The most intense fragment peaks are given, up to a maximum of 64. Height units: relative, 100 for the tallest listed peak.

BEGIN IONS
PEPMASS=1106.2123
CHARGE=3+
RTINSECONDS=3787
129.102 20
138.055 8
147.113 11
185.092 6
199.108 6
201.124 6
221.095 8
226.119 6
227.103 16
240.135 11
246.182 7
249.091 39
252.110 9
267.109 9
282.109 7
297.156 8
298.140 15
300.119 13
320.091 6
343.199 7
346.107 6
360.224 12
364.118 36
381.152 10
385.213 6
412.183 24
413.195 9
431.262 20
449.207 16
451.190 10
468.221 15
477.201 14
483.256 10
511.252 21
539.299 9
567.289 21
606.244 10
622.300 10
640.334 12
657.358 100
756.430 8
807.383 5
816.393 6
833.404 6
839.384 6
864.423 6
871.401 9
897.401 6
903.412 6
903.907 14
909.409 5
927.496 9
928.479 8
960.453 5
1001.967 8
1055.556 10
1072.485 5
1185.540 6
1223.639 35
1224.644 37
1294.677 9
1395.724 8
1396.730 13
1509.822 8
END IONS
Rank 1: M(+15.99)TDIEKYSAELQNHEITAPAGAGNVPEANVK as its M+3 isotope
Reliability: 0.75
Alternative assignments: M(+15.99)TDIEKYSAELQN(+0.98)HEITAPAGAGNVPEANVK as its M+2 isotope (prob. 0.15); M(+15.99)TDIEKYSAELQ(+0.98)NHEITAPAGAGNVPEANVK as its M+2 isotope (prob. 0.05)
The 1 Da shift has two readings: isotope or deamidation.
From protein: Glycine reductase complex protein GrdC (grdC, Q73R51)
Protein's organism: Treponema denticola
Annotation under the best match: 129.102 is y1-H2O; 147.113 is y1; 185.092 is b2-CH4SO; 199.108 is internal PE-CO; 221.095 is a2; 226.119 is internal PAG; 227.103 is internal PE; 240.135 is internal APA; 246.182 is y2; 249.091 is b2; 252.110 is internal NH; 267.109 is internal HE; 297.156 is internal APAG; 298.140 is internal PEA; 300.119 is b3-CH4SO; 343.199 is y3-NH3; 346.107 is b3-H2O; 360.224 is y3; 364.118 is b3; 381.152 is internal NHE; 412.183 is internal PEAN; 431.262 is y4; 449.207 is b7++; 468.221 is internal PAGAGN; 477.201 is b4; 511.252 is internal PEANV; 606.244 is b5; 640.334 is y6-NH3; 657.358 is y6; 756.430 is y7; 833.404 is b7-CH4SO; 897.401 is b7; 903.412 is b15++; 903.907 is b15++ M+1; 927.496 is y9; 1001.967 is b17-NH3++; 1055.556 is y11; 1223.639 is y13; 1224.644 is y13 M+1; 1294.677 is y14; 1395.724 is y15; 1396.730 is y15 M+1

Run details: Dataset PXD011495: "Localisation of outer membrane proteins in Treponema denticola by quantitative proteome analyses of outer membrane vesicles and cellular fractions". organism=Treponema denticola ATCC 35405. Experimental condition: strain: ATCC 35405. Enzymatic digestion was performed using trypsin. The instrument was Q Exactive, and the fragmentation method was HCD.